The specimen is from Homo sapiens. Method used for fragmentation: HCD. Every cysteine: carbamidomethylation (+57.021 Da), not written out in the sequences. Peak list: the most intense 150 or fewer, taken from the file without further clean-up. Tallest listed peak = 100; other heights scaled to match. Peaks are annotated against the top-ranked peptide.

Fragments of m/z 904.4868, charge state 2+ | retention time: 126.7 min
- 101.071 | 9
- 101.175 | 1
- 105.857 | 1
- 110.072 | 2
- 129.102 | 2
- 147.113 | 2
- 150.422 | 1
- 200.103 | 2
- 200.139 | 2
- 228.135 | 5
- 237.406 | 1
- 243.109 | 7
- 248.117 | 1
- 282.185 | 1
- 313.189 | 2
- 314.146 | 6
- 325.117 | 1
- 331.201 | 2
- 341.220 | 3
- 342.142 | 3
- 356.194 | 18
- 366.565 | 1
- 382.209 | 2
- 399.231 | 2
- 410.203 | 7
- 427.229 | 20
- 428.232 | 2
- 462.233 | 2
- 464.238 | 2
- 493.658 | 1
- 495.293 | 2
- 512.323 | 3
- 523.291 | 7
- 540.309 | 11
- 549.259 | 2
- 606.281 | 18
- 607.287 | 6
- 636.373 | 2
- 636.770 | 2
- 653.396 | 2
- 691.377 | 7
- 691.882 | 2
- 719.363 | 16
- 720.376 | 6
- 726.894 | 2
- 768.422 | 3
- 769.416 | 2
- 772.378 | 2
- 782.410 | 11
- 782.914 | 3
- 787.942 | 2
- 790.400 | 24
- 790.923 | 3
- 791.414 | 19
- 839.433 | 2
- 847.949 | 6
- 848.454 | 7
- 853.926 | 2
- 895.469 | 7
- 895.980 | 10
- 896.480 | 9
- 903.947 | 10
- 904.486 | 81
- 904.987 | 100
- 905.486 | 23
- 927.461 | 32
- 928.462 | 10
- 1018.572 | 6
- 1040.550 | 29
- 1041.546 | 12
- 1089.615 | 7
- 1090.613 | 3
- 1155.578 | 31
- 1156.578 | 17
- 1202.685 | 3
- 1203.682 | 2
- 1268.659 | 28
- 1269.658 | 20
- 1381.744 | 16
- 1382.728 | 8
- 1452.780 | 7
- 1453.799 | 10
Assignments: [(462.233, "y4"), (549.259, "y5 +S"), (606.281, "y6 +G"), (719.363, "y7 +L"), (790.400, "y8 +A"), (927.461, "y9 +H"), (464.238, "y9++"), (1040.550, "y10 +L"), (1155.578, "y11 +D"), (1268.659, "y12 +L"), (1381.744, "y13 +L"), (691.377, "y13++"), (1452.780, "y14 +A"), (726.894, "y14++"), (790.923, "y15++ +Q"), (847.949, "y16++ +N"), (228.135, "b2 +LN"), (356.194, "b3 +Q"), (427.229, "b4 +A"), (540.309, "b5 +L"), (653.396, "b6 +L"), (768.422, "b7 +D"), (1018.572, "b9 +LH"), (1089.615, "b10 +A"), (1202.685, "b11 +L"), (782.410, "y15-NH3++"), (839.433, "y16-NH3++"), (410.203, "b4-NH3"), (523.291, "b5-NH3"), (636.373, "b6-NH3"), (200.139, "a2"), (512.323, "a5"), (895.469, "precursor-H2O++"), (895.980, "precursor-NH3++"), (904.486, "precursor++"), (200.103, "internal QA"), (243.109, "internal NQ"), (313.189, "internal QAL"), (314.146, "internal NQA"), (101.071, "Imm-Q"), (110.072, "Imm-H"), (428.232, "b4 isotope"), (607.287, "y6 isotope"), (691.882, "y13++ isotope"), (782.914, "y15-NH3++ isotope"), (848.454, "y16++ isotope"), (896.480, "precursor-NH3++ isotope"), (904.987, "precursor++ isotope"), (905.486, "precursor++ 2nd isotope"), (928.462, "y9 isotope"), (1041.546, "y10 isotope"), (1090.613, "b10 isotope"), (1156.578, "y11 isotope"), (1203.682, "b11 isotope"), (1269.658, "y12 isotope")]
Likeliest peptide: LNQALLDLHALGSARTD
Confidence: 0.99
Modified residues: none
Calculated monoisotopic mass: 1806.9588 Da
Backbone bonds with an ion: 13 of 16
Protein: Ferritin light chain (FTL, P02792)
Protein's organism: Homo sapiens
Neutral mass: 1806.959 Da
Stretches of unproven order: A14-D17